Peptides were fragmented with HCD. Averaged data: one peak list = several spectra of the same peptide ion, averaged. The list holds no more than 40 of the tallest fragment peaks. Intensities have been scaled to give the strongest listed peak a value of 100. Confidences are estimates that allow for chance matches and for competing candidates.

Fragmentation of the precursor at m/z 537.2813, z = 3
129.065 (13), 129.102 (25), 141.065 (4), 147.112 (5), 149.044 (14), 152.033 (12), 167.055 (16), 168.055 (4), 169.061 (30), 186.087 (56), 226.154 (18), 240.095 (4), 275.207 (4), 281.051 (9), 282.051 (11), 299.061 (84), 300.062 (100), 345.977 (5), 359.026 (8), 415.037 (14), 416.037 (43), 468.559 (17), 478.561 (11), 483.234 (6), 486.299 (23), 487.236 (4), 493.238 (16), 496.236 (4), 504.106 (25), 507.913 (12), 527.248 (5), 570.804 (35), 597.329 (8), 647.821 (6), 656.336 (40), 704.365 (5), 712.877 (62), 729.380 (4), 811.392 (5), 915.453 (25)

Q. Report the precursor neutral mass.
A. Mass (neutral) 1608.822 Da, computed as (m/z − 1.00728) × 3.

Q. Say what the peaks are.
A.
- y1-H2O, 129.102
- y1, 147.112
- b2-NH3, 169.061
- b2, 186.087
- y2, 275.207
- y4, 486.299
- internal-PKGED, 527.248
- y10++, 570.804
- y5-NH3, 597.329
- y12-NH3++, 647.821
- y12++, 656.336
- y13-NH3++, 704.365
- y13++, 712.877
- y8, 915.453

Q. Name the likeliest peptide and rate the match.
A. GQLGNPKGEDQPNKK
Est. probability: 0.99
Other candidates: none found

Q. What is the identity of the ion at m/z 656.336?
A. The ion observed at m/z 656.336 is y12++. It represents the last 12 residues (GNPKGEDQPNKK), charge 2+.

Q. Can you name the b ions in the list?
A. b2.

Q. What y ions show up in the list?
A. y1, y2, y4, y8, y10, y12 and y13.

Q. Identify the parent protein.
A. Fructose-bisphosphate aldolase class 2 (fbaA, P0AB71), residues 313 to 327.